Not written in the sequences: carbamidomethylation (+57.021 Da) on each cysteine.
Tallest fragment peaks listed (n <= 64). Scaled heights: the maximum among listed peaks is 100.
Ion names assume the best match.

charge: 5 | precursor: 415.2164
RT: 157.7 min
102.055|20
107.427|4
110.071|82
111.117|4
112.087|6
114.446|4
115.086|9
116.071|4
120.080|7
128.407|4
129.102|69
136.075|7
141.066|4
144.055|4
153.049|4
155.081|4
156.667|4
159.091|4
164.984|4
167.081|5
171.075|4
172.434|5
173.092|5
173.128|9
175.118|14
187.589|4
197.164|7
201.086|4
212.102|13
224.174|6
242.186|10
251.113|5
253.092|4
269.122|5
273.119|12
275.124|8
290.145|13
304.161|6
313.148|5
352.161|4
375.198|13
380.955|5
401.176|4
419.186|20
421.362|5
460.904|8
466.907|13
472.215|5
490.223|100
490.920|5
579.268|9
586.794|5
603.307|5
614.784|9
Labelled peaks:
- y2 +RD, 290.145
- y3 +E, 419.186
- y4 +A, 490.223
- y5 +I, 603.307
- b2 +KL, 242.186
- b12(3+), 466.907
- y2-17, 273.119
- y3-18, 401.176
- y4-18, 472.215
- b2-18, 224.174
- internal AE-28, 173.092
- internal AE, 201.086
- internal PN, 212.102
- internal DH, 253.092
- internal HH, 275.124
- internal PNT, 313.148
- internal VDH, 352.161
- Imm-E, 102.055
- Imm-H, 110.071
- Imm-R-17, 112.087
Best hit: KLPNTEVDHHLNAIAERD (very likely)
Intensity explained: 57%

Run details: The specimen is from Brugia malayi. Experimental condition: material: whole worms; time: adult male; treatment: PNGase F deglycosylation in 18O water; extract: total tryptic peptides (no enrichment). The digestion used trypsin. The instrument in this experiment was Q Exactive.